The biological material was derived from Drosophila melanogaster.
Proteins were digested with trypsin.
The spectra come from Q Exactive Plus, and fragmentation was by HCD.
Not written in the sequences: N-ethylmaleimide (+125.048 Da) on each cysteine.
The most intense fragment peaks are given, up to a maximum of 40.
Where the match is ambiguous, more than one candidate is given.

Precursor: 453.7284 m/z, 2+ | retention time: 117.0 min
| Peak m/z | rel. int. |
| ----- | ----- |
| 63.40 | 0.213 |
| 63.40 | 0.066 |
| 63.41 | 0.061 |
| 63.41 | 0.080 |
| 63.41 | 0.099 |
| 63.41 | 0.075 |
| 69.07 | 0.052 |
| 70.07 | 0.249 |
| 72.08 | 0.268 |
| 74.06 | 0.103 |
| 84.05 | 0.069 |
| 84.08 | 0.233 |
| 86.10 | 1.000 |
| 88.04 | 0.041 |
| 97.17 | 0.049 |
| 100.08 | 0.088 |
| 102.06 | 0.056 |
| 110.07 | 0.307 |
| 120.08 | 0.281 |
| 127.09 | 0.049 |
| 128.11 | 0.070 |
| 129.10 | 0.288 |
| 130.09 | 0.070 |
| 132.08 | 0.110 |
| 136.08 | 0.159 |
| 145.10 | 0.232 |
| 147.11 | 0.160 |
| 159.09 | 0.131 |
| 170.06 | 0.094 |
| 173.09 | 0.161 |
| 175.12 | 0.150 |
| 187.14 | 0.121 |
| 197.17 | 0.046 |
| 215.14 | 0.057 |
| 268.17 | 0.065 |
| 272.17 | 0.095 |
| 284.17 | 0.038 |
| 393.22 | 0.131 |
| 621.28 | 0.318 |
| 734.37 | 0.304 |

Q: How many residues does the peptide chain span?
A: Peptide length = 7 residues.

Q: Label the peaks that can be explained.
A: 175.12 is y1, 393.22 is y3, 621.28 is y4, 734.37 is y5, 173.09 is b2, 268.17 is b3-H2O, 145.10 is a2, 187.14 is int TL-CO, 215.14 is int TL, 74.06 is imm T, 86.10 is imm L/I, 120.08 is imm F

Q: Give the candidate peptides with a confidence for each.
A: ATLCAFR
Match confidence: 98%

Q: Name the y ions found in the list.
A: y1, y3, y4 and y5.

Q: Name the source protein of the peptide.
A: AP-1 complex subunit gamma (AP-1gamma, Q7KVR8), residues 198 to 204.